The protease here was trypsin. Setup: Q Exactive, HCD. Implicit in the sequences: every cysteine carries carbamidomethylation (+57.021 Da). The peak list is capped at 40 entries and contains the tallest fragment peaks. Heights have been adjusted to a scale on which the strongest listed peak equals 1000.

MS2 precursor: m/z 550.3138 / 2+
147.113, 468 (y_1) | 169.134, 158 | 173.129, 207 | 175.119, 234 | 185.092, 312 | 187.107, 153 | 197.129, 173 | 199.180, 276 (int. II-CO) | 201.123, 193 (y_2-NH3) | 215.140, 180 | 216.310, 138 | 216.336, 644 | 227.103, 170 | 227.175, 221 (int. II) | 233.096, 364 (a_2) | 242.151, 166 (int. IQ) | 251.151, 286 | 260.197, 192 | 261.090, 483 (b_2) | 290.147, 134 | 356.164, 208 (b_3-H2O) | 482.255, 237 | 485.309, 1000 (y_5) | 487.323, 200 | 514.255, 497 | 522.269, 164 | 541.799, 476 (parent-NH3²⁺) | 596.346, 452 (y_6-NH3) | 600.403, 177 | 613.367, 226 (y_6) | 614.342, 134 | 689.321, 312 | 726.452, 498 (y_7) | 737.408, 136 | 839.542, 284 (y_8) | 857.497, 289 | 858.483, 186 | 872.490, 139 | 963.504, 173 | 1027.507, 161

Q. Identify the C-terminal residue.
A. Lysine (K)

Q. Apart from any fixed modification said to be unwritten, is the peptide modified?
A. No modifications to list.

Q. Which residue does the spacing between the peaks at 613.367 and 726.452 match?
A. Difference 113.085, in line with leucine or isoleucine (L/I) (residue mass 113.084).

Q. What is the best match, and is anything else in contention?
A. EMIIQPGIAK
Posterior probability: 99%

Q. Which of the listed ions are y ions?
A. y1, y5, y6, y7 and y8.

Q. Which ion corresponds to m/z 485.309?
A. mz=485.309; ion=y_5; description=the last 5 residues (PGIAK), charge 1+

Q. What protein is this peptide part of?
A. TBC1 domain family member 13 (TBC1D13, A0AAA9SJI3), residues 154 to 163.

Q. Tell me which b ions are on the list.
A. b2.